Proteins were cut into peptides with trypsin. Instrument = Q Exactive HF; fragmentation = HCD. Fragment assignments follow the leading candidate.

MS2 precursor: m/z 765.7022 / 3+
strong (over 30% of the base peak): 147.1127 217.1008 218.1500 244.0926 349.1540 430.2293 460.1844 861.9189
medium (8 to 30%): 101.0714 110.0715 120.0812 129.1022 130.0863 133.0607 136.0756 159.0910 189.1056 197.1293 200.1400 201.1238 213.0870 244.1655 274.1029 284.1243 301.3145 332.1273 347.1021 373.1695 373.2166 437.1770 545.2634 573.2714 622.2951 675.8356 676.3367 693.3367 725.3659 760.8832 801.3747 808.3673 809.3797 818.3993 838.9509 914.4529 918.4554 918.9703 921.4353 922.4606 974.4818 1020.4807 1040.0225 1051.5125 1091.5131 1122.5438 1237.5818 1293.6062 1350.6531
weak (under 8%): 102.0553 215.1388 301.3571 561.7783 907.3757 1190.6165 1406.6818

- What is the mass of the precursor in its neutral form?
  By the relation M = (m/z − 1.00728) × 3, M is 2294.085 Da.

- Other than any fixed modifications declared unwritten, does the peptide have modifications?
  No, none to report.

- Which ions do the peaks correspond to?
  101.0714 Q immonium | 110.0715 H immonium | 129.1022 y(1)-H2O | 130.0863 y(1)-NH3 | 147.1127 y(1) | 189.1056 a(2) | 200.1400 y(2)-H2O | 201.1238 y(2)-NH3 | 213.0870 int(DP) | 217.1008 b(2) | 218.1500 y(2) | 244.0926 int(DQ) | 274.1029 int(SDA) | 284.1243 int(PDA) | 332.1273 b(3) | 347.1021 int(CDQ) | 373.1695 int(SDAV) | 430.2293 y(4) | 460.1844 b(4) | 545.2634 y(5) | 561.7783 y(10)²⁺ | 573.2714 b(5) | 675.8356 y(12)²⁺ | 676.3367 y(12)²⁺ M+1 | 725.3659 y(13)²⁺ | 760.8832 y(14)²⁺ | 801.3747 y(7) | 818.3993 y(15)²⁺ | 861.9189 y(16)²⁺ | 914.4529 y(8) | 918.4554 y(17)²⁺ | 1040.0225 y(19)²⁺ | 1051.5125 y(9) | 1091.5131 y(20)²⁺ | 1122.5438 y(10) | 1237.5818 y(11) | 1350.6531 y(12)

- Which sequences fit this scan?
    ICDQISDAVLDAHLQQDPDAK (0.99)

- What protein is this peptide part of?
  S-adenosylmethionine synthase isoform type-2 (Mat2a, Q3THS6), residues 33 to 53.

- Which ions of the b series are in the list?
  b2, b3, b4 and b5.

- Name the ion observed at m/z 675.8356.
  The signal at m/z 675.8356 corresponds to y(12)²⁺, namely the last 12 residues (LDAHLQQDPDAK), charge 2+.

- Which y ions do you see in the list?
  y1, y2, y4, y5, y7, y8, y9, y10, y11, y12, y13, y14, y15, y16, y17, y19 and y20.